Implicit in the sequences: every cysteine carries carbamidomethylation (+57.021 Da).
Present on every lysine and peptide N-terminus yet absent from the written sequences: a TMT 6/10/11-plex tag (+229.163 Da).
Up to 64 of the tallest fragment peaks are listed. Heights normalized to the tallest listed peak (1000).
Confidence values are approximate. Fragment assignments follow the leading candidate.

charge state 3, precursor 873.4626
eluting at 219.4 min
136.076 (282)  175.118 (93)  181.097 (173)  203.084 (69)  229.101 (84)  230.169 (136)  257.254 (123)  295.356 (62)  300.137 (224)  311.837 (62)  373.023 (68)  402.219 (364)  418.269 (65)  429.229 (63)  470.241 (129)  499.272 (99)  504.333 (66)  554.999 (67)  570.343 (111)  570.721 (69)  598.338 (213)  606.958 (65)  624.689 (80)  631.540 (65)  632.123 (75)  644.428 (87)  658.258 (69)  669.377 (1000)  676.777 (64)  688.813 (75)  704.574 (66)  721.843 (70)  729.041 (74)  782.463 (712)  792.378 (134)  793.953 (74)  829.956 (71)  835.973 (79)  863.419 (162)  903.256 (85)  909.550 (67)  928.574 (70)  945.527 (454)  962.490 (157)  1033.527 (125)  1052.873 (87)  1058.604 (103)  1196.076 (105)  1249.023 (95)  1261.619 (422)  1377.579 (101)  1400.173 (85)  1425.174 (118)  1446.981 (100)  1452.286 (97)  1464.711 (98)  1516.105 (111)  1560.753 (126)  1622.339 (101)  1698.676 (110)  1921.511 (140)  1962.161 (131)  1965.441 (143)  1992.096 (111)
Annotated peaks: 175.12 -> y1 +R, 792.38 -> y7, 863.42 -> y8 +A, 962.49 -> y9 +V, 1033.53 -> y10 +A, 1261.62 -> y12 +PM, 1560.75 -> y15 +PTT, 402.22 -> b2 +GD, 499.27 -> b3 +P, 598.34 -> b4 +V, 669.38 -> b5 +A, 782.46 -> b6 +I, 945.53 -> b7 +Y, 1058.60 -> b8 +L, 570.34 -> a4, 203.08 -> internal MA, 229.10 -> internal PM, 300.14 -> internal PMA, 470.24 -> internal PMAVA, 136.08 -> imm(Y), 230.17 -> tag ion
Peptide call: GDPVAIYLPTTPMAVAAMLACAR
Match probability: 99%
Precursor mass error: +1.0 ppm | Share of listed intensity explained: 58% | Backbone bonds with an ion: 13 of 22 | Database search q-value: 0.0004 | Source protein: Acetyl-coenzyme A synthetase (MGAL_10B012949, A0A8B6CTX1) | Taxon: Mytilus galloprovincialis | Precursor neutral mass: 2617.366 Da | Order not shown by the fragments: G1-D2, P9-T11, P12-M13, A17-A22

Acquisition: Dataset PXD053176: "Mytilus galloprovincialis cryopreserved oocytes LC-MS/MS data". Origin (species): Mytilus galloprovincialis. Conditions of this sample: material: oocytes; multiplexed conditions: seawater control, DMSO 1.5 M, ethylene glycol 1.5 M, each cryoprotectant with flash freezing or monitored slow freezing; fraction: 8. The digestion used trypsin. These spectra were measured on LTQ Orbitrap Elite.